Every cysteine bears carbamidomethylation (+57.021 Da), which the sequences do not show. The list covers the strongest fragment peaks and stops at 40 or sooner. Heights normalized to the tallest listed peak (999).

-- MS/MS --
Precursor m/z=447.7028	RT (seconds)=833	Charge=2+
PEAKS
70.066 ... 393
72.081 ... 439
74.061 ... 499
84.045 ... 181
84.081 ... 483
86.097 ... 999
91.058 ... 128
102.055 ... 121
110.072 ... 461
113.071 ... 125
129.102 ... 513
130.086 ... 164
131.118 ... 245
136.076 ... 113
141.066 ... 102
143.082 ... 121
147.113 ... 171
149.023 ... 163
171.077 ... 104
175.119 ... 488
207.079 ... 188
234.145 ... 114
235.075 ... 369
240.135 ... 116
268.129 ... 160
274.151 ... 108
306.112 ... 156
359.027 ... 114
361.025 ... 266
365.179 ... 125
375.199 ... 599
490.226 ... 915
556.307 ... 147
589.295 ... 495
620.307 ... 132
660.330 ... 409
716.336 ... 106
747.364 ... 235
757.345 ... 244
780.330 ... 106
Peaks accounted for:
- y1 +R, 175.119
- y3 +AE, 375.199
- y4 +D, 490.226
- y5 +V, 589.295
- y6 +A, 660.330
- y7 +S, 747.364
- b2 +M[Oxidation]S, 235.075
- b3 +A, 306.112
- y7-H2O²⁺, 365.179
- b2-CH4SO, 171.077
- a2, 207.079
- imm V, 72.081
- imm E-H2O, 84.045
- imm E, 102.055
Proposed peptides:
* M[Oxidation]SAVDAER (prob. 99%)
Modifications: oxidation on M1
Chemical formula: C34H59N11O15S
Cleavages seen: 6 of 7

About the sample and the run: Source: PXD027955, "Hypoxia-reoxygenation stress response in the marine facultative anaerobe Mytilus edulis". Sample from Mytilus edulis. Recorded for this sample: material: digestive gland mitochondria; extract: phosphoprotein enrichment; treatment: hypoxia-reoxygenation (10 min anoxia, 15 min reoxygenation). The peptides result from digestion with trypsin. Run on Q Exactive.